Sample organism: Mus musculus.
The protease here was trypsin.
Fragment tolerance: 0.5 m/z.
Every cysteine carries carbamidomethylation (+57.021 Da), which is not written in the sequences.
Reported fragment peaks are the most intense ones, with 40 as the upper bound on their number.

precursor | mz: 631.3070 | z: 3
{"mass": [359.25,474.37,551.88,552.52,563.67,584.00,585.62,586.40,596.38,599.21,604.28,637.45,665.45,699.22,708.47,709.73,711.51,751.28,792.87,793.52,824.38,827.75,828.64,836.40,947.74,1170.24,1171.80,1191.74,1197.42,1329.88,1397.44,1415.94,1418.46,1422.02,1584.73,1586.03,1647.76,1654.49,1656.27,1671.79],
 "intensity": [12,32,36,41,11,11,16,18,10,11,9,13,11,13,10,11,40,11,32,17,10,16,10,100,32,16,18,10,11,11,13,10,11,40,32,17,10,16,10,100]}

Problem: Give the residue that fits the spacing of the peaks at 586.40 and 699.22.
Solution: Observed difference: 112.82. Matching residue: leucine or isoleucine (L/I). Residue mass: 113.08.

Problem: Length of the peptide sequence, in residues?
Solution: Residue count: 16.

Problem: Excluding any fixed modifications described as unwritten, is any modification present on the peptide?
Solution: No, nothing to report.

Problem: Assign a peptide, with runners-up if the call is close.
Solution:
* GYSYDLKVEEAYDLAR: 99%

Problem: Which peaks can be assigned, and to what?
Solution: 836.40 y14++; 1671.79 y14; 711.51 y12++; 1422.02 y12; 792.87 y13++; 1584.73 y13; 474.37 y4; 586.40 b5; 827.75 y14-H2O++ or b7; 637.45 y5; 699.22 b6; 359.25 y3; 709.73 b12++; 584.00 b10-H2O++; 708.47 y6

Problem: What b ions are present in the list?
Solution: b5, b6 and b12.

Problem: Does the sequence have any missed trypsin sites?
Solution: 1; cleavage was missed after K7.

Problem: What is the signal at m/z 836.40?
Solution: Assignment for m/z 836.40: y14++, i.e. the last 14 residues (SYDLKVEEAYDLAR), charge 2+.